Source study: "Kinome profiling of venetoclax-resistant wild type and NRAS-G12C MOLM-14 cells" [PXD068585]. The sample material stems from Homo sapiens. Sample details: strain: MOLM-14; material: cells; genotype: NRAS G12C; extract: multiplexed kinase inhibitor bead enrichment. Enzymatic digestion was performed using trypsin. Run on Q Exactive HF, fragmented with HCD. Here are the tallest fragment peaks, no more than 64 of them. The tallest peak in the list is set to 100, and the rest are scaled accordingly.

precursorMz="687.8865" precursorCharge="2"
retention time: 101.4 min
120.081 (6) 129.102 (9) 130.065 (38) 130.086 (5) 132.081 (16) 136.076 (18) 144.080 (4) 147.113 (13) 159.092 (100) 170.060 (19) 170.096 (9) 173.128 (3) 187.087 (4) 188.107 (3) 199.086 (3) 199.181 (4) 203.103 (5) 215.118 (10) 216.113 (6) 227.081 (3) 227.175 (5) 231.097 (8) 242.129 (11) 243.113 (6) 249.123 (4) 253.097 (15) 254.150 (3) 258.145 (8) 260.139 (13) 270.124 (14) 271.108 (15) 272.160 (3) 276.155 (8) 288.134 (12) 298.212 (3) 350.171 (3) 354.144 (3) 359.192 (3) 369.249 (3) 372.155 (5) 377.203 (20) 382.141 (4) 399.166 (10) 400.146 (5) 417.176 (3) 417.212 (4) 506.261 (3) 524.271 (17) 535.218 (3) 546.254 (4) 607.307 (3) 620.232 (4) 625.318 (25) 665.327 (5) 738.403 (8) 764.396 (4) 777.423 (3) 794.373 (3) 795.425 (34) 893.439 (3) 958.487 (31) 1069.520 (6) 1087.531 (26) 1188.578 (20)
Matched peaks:
147.113  y1 +K
665.327  y7
764.396  y8 +V
893.439  y9 +E
227.175  b2 +LL
298.212  b3 +A
369.249  b4 +A
129.102  y1-H2O
130.086  y1-NH3
199.181  a2
First choice: LLAALEVASAAM[+15.9949]AK
Reliability: 0.90
Not ruled out: none
Elemental formula: C60H107N15O19S
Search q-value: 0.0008
Protein match: Serine/threonine-protein kinase ULK3 (ULK3, Q6PHR2)
Species: Homo sapiens
Probably co-isolated: WTEYGLTFTEK/2 at m/z 687.83, with y2 276.155, b2 288.134, y3 377.203, b3 417.176, y4 524.271, y5 625.318, y6 738.403, y7 795.425, y8 958.487, y9 1087.531, y10 1188.578